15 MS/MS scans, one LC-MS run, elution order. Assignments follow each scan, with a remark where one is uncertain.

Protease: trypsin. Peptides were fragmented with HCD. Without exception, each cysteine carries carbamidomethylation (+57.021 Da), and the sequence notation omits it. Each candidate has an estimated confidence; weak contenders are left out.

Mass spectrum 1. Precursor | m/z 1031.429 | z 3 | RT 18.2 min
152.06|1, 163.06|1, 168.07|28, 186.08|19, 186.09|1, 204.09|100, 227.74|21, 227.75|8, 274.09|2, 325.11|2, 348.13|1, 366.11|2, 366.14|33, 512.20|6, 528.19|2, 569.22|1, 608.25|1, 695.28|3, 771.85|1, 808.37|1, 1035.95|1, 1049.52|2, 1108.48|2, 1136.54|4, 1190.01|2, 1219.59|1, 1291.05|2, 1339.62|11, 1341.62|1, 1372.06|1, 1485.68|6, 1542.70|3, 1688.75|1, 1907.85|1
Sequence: ITNISSDDSGK plus an N-glycan near 1956 Da; its composition is open - 90%
Precursor neutral mass: 3091.265 Da
Assigned peaks: 608.25 -> y6; 695.28 -> y7; 808.37 -> y8; 168.07 -> oxonium HexNAc-2H2O; 186.08 -> oxonium HexNAc-H2O; 204.09 -> oxonium HexNAc; 366.14 -> oxonium HexHexNAc; 512.20 -> oxonium HexHexNAcFuc; 528.19 -> oxonium Hex2HexNAc; 771.85 -> Y2++; 1136.54 -> Y0; 1339.62 -> Y1; 1485.68 -> Y1+Fuc; 1542.70 -> Y2; 1688.75 -> Y2+Fuc

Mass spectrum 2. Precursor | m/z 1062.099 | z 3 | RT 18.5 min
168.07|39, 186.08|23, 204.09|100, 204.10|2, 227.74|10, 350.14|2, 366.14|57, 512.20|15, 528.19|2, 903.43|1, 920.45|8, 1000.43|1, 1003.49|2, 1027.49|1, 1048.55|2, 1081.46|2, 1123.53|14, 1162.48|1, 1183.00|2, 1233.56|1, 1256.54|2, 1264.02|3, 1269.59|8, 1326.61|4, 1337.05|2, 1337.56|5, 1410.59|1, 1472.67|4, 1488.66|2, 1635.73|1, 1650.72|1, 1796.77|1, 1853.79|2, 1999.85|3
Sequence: no confident match
Precursor neutral mass: 3183.275 Da

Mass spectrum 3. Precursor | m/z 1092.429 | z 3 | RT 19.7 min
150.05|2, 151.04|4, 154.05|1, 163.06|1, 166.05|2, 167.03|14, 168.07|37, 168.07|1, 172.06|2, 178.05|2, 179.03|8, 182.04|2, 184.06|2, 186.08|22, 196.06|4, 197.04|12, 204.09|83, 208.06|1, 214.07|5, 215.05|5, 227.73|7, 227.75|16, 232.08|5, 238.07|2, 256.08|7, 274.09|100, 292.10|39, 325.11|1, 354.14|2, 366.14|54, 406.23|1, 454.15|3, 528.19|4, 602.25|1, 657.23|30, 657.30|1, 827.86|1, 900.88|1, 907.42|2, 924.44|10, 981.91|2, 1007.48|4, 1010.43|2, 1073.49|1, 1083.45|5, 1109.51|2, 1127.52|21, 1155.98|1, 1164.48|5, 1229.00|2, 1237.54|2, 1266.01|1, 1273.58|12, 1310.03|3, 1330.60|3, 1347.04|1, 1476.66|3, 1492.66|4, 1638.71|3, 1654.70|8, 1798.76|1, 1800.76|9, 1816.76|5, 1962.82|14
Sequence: unassigned
Precursor neutral mass: 3274.265 Da

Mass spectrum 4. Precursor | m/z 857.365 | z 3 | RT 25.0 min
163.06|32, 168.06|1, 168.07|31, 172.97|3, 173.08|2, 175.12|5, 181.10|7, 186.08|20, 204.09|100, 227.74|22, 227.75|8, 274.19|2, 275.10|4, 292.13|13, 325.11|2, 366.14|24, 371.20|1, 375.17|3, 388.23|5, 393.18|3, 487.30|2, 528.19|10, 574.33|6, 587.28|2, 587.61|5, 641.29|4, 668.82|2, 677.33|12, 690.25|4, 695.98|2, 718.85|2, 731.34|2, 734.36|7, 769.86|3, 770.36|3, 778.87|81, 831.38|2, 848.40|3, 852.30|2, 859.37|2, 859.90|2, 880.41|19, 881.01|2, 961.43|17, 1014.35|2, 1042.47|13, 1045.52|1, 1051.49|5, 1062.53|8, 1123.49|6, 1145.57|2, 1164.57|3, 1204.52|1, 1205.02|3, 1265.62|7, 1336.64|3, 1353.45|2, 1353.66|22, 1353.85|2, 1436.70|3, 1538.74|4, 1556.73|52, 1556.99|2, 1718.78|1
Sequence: YQTLN(HexNAc2Hex5)CSVNVR - 90%
Calculated mass: 2569.0736 Da | Precursor neutral mass: 2569.073 Da
Assigned peaks: 175.12 -> y1; 274.19 -> y2; 388.23 -> y3; 487.30 -> y4; 574.33 -> y5; 734.36 -> y6; 848.40 -> y7; 1062.53 -> y9; 292.13 -> b2; 393.18 -> b3; 371.20 -> y3-NH3; 831.38 -> y7-NH3; 275.10 -> b2-NH3; 375.17 -> b3-H2O; 168.07 -> oxonium HexNAc-2H2O; 186.08 -> oxonium HexNAc-H2O; 204.09 -> oxonium HexNAc; 366.14 -> oxonium HexHexNAc; 528.19 -> oxonium Hex2HexNAc; 641.29 -> Y3+++; 677.33 -> Y0++; 778.87 -> Y1++; 880.41 -> Y2++; 961.43 -> Y3++; 1042.47 -> Y4++; 1123.49 -> Y5++; 1353.66 -> Y0; 1556.73 -> Y1

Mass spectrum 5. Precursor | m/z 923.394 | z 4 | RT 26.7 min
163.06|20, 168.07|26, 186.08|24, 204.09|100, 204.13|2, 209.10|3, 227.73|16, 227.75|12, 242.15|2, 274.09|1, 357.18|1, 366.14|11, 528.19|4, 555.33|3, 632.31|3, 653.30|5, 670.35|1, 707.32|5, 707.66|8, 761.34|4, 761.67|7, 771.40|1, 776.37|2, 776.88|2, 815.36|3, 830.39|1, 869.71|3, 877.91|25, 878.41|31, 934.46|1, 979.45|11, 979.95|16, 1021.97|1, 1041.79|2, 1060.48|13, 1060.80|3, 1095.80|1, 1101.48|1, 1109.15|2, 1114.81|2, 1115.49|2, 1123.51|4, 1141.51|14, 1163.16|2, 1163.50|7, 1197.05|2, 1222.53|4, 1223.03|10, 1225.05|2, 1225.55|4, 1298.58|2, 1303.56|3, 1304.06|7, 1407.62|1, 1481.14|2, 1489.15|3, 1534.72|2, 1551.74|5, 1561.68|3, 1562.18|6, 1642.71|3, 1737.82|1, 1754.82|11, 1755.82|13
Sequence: no peptide assigned
Precursor neutral mass: 3689.547 Da

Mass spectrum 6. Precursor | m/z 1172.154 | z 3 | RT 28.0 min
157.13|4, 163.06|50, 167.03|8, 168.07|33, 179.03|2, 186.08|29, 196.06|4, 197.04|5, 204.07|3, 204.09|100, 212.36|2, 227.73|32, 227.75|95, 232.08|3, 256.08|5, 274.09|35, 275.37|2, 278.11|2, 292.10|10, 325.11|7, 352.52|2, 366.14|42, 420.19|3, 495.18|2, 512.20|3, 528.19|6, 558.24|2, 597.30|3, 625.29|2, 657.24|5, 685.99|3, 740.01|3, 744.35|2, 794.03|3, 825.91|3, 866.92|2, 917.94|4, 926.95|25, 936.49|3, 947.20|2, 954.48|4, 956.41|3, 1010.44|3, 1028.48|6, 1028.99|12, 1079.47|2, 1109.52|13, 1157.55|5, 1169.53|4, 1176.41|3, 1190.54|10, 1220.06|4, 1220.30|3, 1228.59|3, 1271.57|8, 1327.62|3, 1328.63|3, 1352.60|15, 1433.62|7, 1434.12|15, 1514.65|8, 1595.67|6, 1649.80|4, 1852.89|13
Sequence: ALYNYAPISVHCNK with an N-glycan of about 1865 Da, composition not settled - 90%
Precursor neutral mass: 3513.440 Da
Assigned peaks: 558.24 -> y4; 744.35 -> y6; 954.48 -> y8; 625.29 -> b5; 936.49 -> y8-H2O; 157.13 -> a2; 597.30 -> a5; 168.07 -> oxonium HexNAc-2H2O; 186.08 -> oxonium HexNAc-H2O; 204.09 -> oxonium HexNAc; 366.14 -> oxonium HexHexNAc; 528.19 -> oxonium Hex2HexNAc; 685.99 -> Y2+++; 740.01 -> Y3+++; 794.03 -> Y4+++; 926.95 -> Y1++; 1028.48 -> Y2++; 1109.52 -> Y3++; 1190.54 -> Y4++; 1271.57 -> Y5++; 1649.80 -> Y0; 1852.89 -> Y1; 278.11 -> int YN; 1028.99 -> Y2++ M+1

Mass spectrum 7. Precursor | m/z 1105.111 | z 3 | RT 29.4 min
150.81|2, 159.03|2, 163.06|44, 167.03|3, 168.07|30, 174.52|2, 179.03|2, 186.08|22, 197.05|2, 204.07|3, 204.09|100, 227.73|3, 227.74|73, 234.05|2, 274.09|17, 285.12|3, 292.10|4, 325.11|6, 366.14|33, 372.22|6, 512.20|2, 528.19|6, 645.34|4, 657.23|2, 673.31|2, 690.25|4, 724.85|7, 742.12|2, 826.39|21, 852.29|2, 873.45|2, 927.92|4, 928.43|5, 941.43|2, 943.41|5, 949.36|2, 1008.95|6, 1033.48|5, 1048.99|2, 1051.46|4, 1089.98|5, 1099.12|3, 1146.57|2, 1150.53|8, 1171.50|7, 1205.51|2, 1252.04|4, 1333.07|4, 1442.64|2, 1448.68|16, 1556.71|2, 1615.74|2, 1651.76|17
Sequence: NSTLCDLCIGPAK carrying about 1865 Da of N-glycan of unsettled composition - 90%
Precursor neutral mass: 3312.311 Da
Assigned peaks: 372.22 -> y4; 645.34 -> y6; 873.45 -> y8; 1033.48 -> y9; 1146.57 -> y10; 285.12 -> b3-H2O; 168.07 -> oxonium HexNAc-2H2O; 186.08 -> oxonium HexNAc-H2O; 204.09 -> oxonium HexNAc; 366.14 -> oxonium HexHexNAc; 528.19 -> oxonium Hex2HexNAc; 724.85 -> Y0++; 826.39 -> Y1++; 927.92 -> Y2++; 1008.95 -> Y3++; 1089.98 -> Y4++; 1448.68 -> Y0; 1651.76 -> Y1; 928.43 -> Y2++ M+1

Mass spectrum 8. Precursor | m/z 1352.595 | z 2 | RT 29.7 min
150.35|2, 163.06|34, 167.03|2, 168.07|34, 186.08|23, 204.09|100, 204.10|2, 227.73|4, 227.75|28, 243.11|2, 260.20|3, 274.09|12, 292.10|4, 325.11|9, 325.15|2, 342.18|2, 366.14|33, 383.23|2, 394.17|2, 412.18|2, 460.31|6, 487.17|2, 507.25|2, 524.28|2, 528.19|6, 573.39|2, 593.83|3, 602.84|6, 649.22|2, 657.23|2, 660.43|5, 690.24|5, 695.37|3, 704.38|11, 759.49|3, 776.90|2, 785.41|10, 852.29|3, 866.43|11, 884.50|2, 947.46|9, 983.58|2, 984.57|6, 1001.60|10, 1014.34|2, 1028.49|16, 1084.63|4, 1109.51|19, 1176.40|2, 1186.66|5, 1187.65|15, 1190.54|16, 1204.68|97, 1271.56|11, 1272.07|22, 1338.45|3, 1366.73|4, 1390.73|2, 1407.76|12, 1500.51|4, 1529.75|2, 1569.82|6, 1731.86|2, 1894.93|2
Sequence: QNVSLSILK with an N-glycan of about 1703 Da, composition not settled - 90%
Precursor neutral mass: 2703.175 Da
Assigned peaks: 260.20 -> y2; 460.31 -> y4; 573.39 -> y5; 660.43 -> y6; 759.49 -> y7; 243.11 -> b2; 342.18 -> b3; 325.15 -> b3-NH3; 412.18 -> b4-NH3; 524.28 -> b5-H2O; 168.07 -> oxonium HexNAc-2H2O; 186.08 -> oxonium HexNAc-H2O; 204.09 -> oxonium HexNAc; 366.14 -> oxonium HexHexNAc; 528.19 -> oxonium Hex2HexNAc; 602.84 -> Y1++; 704.38 -> Y2++; 785.41 -> Y3++; 866.43 -> Y4++; 947.46 -> Y5++; 1001.60 -> Y0; 1204.68 -> Y1; 1407.76 -> Y2; 1569.82 -> Y3; 1731.86 -> Y4

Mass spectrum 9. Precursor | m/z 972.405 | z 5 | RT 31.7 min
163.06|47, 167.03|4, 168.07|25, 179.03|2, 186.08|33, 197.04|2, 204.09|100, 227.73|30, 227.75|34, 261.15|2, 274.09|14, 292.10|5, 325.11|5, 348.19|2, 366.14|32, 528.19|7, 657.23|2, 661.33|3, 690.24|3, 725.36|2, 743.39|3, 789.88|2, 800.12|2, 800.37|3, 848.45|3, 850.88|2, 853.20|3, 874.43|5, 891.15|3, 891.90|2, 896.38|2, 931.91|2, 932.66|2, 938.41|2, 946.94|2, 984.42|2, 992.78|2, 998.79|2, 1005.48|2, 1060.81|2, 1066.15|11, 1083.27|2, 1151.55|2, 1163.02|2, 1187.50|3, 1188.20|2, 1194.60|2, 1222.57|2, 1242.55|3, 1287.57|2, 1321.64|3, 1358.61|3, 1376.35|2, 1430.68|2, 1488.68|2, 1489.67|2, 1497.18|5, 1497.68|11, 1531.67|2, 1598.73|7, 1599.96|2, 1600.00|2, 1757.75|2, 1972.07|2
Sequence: KIDGDTIMFSNVQESSSAVYQCNASNK, glycosylated (about 1865 Da of glycan, composition uncertain) - 90%
Precursor neutral mass: 4856.989 Da
Assigned peaks: 261.15 -> y2; 348.19 -> y3; 984.42 -> y8; 743.39 -> b7; 874.43 -> b8; 1222.57 -> b11; 1321.64 -> b12; 661.33 -> b12++; 725.36 -> b13++; 789.88 -> b14++; 1005.48 -> b19++; 946.94 -> b18-H2O++; 1358.61 -> b25-NH3++; 168.07 -> oxonium HexNAc-2H2O; 186.08 -> oxonium HexNAc-H2O; 204.09 -> oxonium HexNAc; 366.14 -> oxonium HexHexNAc; 528.19 -> oxonium Hex2HexNAc; 891.15 -> Y3++++; 1066.15 -> Y1+++; 1497.18 -> Y0++; 1598.73 -> Y1++; 1497.68 -> Y0++ M+1

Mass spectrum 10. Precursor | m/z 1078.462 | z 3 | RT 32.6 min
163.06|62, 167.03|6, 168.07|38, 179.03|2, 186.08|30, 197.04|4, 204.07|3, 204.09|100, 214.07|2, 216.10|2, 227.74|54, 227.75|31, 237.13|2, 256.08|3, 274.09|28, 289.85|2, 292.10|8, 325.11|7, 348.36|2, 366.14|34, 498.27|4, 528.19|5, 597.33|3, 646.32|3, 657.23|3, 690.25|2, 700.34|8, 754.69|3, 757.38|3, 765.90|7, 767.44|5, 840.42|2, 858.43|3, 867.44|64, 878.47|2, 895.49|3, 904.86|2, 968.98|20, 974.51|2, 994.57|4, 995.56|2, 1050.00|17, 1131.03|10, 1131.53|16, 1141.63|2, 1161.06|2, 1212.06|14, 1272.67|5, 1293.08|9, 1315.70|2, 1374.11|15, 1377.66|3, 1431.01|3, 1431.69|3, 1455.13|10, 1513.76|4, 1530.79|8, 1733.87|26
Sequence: TNSSFVQGLVDHVK carrying about 1703 Da of N-glycan of unsettled composition - 90%
Precursor neutral mass: 3232.364 Da
Assigned peaks: 498.27 -> y4; 597.33 -> y5; 767.44 -> y7; 895.49 -> y8; 994.57 -> y9; 1141.63 -> y10; 1315.70 -> y12; 216.10 -> b2; 878.47 -> y8-NH3; 1131.53 -> b11-NH3; 168.07 -> oxonium HexNAc-2H2O; 186.08 -> oxonium HexNAc-H2O; 204.09 -> oxonium HexNAc; 366.14 -> oxonium HexHexNAc; 528.19 -> oxonium Hex2HexNAc; 646.32 -> Y2+++; 700.34 -> Y3+++; 765.90 -> Y0++; 867.44 -> Y1++; 968.98 -> Y2++; 1050.00 -> Y3++; 1131.03 -> Y4++; 1212.06 -> Y5++; 1530.79 -> Y0; 1733.87 -> Y1; 237.13 -> int HV

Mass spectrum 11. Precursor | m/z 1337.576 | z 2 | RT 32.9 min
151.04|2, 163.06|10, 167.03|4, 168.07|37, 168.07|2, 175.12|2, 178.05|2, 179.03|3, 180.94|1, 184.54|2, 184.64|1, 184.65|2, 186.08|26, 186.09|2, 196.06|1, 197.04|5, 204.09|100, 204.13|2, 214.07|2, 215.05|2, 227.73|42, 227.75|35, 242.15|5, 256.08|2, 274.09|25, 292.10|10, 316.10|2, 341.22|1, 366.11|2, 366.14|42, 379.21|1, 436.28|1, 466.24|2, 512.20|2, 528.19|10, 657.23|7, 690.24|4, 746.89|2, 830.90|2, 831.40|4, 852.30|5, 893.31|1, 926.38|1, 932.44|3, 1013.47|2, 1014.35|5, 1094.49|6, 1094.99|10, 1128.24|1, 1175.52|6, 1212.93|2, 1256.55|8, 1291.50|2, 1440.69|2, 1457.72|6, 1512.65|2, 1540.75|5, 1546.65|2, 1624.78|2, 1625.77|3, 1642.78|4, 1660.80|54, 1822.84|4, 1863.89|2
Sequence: LQVTLYNCSFGR plus an N-glycan near 1216 Da; its composition is open - 90%
Precursor neutral mass: 2673.137 Da
Assigned peaks: 175.12 -> y1; 379.21 -> y3; 466.24 -> y4; 242.15 -> b2; 341.22 -> b3; 168.07 -> oxonium HexNAc-2H2O; 186.08 -> oxonium HexNAc-H2O; 204.09 -> oxonium HexNAc; 366.14 -> oxonium HexHexNAc; 528.19 -> oxonium Hex2HexNAc; 830.90 -> Y1++; 932.44 -> Y2++; 1013.47 -> Y3++; 1094.49 -> Y4++; 1175.52 -> Y5++; 1457.72 -> Y0; 1660.80 -> Y1; 1863.89 -> Y2; 831.40 -> Y1++ M+1; 1094.99 -> Y4++ M+1

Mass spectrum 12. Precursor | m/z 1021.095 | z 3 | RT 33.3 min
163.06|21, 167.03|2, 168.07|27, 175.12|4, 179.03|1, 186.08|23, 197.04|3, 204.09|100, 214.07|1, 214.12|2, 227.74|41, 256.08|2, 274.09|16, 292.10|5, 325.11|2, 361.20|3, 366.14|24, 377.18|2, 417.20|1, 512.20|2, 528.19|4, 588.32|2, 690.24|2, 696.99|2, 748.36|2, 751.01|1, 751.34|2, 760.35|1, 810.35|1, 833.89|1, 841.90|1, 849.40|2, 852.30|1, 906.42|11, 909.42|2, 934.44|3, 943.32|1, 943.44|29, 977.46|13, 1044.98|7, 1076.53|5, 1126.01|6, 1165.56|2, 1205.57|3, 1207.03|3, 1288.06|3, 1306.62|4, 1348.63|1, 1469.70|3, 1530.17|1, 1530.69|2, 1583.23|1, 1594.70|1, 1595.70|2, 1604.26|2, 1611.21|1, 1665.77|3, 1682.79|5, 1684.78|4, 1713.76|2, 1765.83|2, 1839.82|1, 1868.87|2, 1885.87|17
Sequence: VNYTEVAGTCNLWR plus an N-glycan near 1378 Da; its composition is open - 90%
Precursor neutral mass: 3060.263 Da
Assigned peaks: 175.12 -> y1; 361.20 -> y2; 588.32 -> y4; 748.36 -> y5; 849.40 -> y6; 906.42 -> y7; 977.46 -> y8; 1076.53 -> y9; 1205.57 -> y10; 1306.62 -> y11; 1469.70 -> y12; 214.12 -> b2; 377.18 -> b3; 760.35 -> b7-NH3; 168.07 -> oxonium HexNAc-2H2O; 186.08 -> oxonium HexNAc-H2O; 204.09 -> oxonium HexNAc; 366.14 -> oxonium HexHexNAc; 528.19 -> oxonium Hex2HexNAc; 696.99 -> Y2+++; 751.01 -> Y3+++; 841.90 -> Y0++; 943.44 -> Y1++; 1044.98 -> Y2++; 1126.01 -> Y3++; 1207.03 -> Y4++; 1288.06 -> Y5++; 1682.79 -> Y0; 1885.87 -> Y1; 751.34 -> Y3+++ M+1

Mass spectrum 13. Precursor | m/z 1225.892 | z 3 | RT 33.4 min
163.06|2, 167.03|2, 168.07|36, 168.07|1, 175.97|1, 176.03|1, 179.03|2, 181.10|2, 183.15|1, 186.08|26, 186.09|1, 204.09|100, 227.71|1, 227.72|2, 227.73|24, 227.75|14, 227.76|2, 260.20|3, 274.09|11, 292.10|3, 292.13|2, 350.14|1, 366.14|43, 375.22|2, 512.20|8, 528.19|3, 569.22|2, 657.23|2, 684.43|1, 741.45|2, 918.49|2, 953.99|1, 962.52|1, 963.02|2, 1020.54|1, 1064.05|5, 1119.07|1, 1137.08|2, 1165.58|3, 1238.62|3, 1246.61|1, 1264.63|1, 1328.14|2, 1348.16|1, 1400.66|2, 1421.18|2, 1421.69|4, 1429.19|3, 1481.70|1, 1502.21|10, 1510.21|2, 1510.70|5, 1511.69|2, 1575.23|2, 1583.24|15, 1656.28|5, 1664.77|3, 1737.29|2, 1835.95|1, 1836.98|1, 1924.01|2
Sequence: YQPINSTHELGPLVDLK plus an N-glycan near 1752 Da; its composition is open - 90%
Precursor neutral mass: 3674.654 Da
Assigned peaks: 260.20 -> y2; 375.22 -> y3; 684.43 -> y6; 741.45 -> y7; 292.13 -> b2; 168.07 -> oxonium HexNAc-2H2O; 186.08 -> oxonium HexNAc-H2O; 204.09 -> oxonium HexNAc; 274.09 -> oxonium NeuAc-H2O; 292.10 -> oxonium NeuAc; 366.14 -> oxonium HexHexNAc; 528.19 -> oxonium Hex2HexNAc; 657.23 -> oxonium HexHexNAcNeuAc; 962.52 -> Y0++; 1064.05 -> Y1++; 1246.61 -> Y3++; 1924.01 -> Y0; 963.02 -> Y0++ M+1

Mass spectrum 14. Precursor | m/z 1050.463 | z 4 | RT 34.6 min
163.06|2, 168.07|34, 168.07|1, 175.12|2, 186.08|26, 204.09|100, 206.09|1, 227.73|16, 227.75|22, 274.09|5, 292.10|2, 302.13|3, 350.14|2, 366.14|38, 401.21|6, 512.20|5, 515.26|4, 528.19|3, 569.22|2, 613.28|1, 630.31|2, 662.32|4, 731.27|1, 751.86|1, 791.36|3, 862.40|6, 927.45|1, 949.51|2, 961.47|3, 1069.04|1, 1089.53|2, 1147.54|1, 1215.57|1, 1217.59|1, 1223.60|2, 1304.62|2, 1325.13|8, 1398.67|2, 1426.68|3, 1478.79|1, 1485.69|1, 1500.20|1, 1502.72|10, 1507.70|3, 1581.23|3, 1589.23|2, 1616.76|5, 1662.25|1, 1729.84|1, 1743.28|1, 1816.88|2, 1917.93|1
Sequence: SDVLNTSLNPTSQQVAEFNPER, glycosylated (about 1753 Da of glycan, composition uncertain) - 90%
Precursor neutral mass: 4197.823 Da
Assigned peaks: 175.12 -> y1; 401.21 -> y3; 515.26 -> y4; 662.32 -> y5; 791.36 -> y6; 862.40 -> y7; 961.47 -> y8; 1089.53 -> y9; 1217.59 -> y10; 1304.62 -> y11; 1502.72 -> y13; 751.86 -> y13++; 1616.76 -> y14; 1729.84 -> y15; 1816.88 -> y16; 1917.93 -> y17; 302.13 -> b3; 630.31 -> b6; 1485.69 -> y13-NH3; 613.28 -> b6-NH3; 927.45 -> b9-NH3; 168.07 -> oxonium HexNAc-2H2O; 186.08 -> oxonium HexNAc-H2O; 204.09 -> oxonium HexNAc; 366.14 -> oxonium HexHexNAc; 512.20 -> oxonium HexHexNAcFuc; 528.19 -> oxonium Hex2HexNAc; 1223.60 -> Y0++; 1325.13 -> Y1++; 1426.68 -> Y2++; 1507.70 -> Y3++

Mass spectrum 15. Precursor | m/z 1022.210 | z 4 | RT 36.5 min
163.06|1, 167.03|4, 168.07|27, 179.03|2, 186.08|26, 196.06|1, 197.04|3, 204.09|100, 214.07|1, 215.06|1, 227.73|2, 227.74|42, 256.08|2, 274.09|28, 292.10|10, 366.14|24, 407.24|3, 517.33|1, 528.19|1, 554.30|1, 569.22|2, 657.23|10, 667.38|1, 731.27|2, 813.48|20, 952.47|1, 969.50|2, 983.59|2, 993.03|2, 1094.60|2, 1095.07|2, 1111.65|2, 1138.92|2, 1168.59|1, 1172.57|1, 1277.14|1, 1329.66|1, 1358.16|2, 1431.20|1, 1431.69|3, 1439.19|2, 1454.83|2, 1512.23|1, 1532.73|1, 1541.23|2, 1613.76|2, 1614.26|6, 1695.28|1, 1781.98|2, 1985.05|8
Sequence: NNVTEIQGIPGAASGLIK, glycosylated (about 2304 Da of glycan, composition uncertain) - 90%
Precursor neutral mass: 4084.811 Da
Assigned peaks: 517.33 -> y5; 813.48 -> y9; 407.24 -> y9++; 983.59 -> y11; 1111.65 -> y12; 1454.83 -> y15; 969.50 -> b9; 952.47 -> b9-NH3; 168.07 -> oxonium HexNAc-2H2O; 186.08 -> oxonium HexNAc-H2O; 204.09 -> oxonium HexNAc; 274.09 -> oxonium NeuAc-H2O; 292.10 -> oxonium NeuAc; 366.14 -> oxonium HexHexNAc; 528.19 -> oxonium Hex2HexNAc; 657.23 -> oxonium HexHexNAcNeuAc; 993.03 -> Y1++; 1781.98 -> Y0; 1985.05 -> Y1